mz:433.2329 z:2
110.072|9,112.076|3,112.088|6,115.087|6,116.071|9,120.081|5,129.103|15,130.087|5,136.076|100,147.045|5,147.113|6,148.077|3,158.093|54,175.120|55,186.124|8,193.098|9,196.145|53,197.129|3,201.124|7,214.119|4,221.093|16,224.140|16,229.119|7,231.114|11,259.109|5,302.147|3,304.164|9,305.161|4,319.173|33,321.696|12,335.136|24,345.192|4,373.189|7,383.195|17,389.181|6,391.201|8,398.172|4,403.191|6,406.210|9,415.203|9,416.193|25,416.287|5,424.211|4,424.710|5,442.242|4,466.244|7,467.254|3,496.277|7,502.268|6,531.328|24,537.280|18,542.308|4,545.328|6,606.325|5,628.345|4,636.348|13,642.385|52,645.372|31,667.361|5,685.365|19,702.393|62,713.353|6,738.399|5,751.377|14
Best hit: YGNVLGSR, probability 98%
Mods: none; Chemical formula: C37H60N12O12; Calculated mass: 864.4454 Da; Bond coverage: 5 of 7; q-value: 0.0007; From protein: UDP-N-acetylglucosamine 4,6-dehydratase (Inverting) (pseB, A0A4P6HQN5); Protein positions: 168-175; Precursor neutral mass: 864.451 Da; Order not shown by the fragments: V4-L5, G6-S7
Ion assignments: 175.120 [y1], 319.173 [y3], 531.328 [y5], 645.372 [y6], 702.393 [y7], 221.093 [b2], 335.136 [b3], 158.093 [y1-NH3], 302.147 [y3-NH3], 628.345 [y6-NH3], 685.365 [y7-NH3], 416.193 [b4-H2O], 193.098 [a2], 186.124 [int NV-CO], 214.119 [int NV], 112.088 [R-NH3 immonium], 136.076 [Y immonium]

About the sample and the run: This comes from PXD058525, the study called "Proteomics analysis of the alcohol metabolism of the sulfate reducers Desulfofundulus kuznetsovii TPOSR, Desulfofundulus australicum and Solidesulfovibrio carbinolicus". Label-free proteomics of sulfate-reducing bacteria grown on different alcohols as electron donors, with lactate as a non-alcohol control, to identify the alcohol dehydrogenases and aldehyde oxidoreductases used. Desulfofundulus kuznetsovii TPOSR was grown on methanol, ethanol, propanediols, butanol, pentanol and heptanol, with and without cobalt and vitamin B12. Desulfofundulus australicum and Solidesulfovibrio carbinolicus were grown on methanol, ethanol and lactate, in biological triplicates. The sample: material: cells; genotype: wild type; treatment: electron donor: methanol; dose: 20 mM; medium: sulfate basal medium with cobalt and vitamin B12; time: mid-exponential phase. Digestion was done with trypsin. Data were collected with HCD fragmentation on Orbitrap Exploris 480.